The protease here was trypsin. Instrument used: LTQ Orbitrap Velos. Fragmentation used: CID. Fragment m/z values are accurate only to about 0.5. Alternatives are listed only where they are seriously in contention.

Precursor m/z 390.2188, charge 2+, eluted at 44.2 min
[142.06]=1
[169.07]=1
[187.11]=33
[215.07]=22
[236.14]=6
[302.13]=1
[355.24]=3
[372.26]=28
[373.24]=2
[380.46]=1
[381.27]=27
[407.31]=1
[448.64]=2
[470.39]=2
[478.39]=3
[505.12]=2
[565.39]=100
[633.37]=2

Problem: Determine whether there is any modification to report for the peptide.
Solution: Nope.

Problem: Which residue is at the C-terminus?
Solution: Lysine, K.

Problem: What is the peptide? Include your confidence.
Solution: DVSAFLK
Posterior probability: 98%

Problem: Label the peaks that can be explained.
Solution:
a2	187.11
b2	215.07
b3	302.13
b4-H2O	355.24
b4	373.24
parent-H2O++	381.27
y3	407.31
y4	478.39
y5	565.39
b6	633.37